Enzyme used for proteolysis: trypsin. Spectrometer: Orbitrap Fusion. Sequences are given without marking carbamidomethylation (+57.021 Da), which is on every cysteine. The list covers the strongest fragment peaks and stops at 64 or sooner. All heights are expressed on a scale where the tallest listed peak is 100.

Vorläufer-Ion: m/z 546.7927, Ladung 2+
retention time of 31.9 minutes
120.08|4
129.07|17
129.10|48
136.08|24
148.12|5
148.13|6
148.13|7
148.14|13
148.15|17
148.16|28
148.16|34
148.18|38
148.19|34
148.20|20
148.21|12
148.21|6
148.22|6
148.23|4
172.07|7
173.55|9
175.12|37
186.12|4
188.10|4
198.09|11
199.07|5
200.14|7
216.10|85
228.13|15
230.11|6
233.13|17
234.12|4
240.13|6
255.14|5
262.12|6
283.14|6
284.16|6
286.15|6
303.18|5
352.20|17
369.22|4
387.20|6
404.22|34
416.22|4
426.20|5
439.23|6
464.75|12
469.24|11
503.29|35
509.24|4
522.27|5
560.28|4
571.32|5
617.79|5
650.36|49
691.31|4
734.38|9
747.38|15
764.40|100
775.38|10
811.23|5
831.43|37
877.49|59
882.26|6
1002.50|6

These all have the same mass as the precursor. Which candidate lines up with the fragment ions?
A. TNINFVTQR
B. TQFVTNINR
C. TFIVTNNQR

It's A: TNINFVTQR.

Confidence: firm
Annotation: y1 175.12; y2 303.18; y3 404.22; y4 503.29; y5 650.36; y6 764.40; y7 877.49; b2 216.10; y2-NH3 286.15; y3-NH3 387.20; y6-NH3 747.38; b2-H2O 198.09; b2-NH3 199.07; b4-NH3 426.20; a2 188.10; internal-NI-CO 200.14; internal-NI 228.13; internal-TQ 230.11; internal-NF-CO 234.12; internal-NF 262.12; immonium F 120.08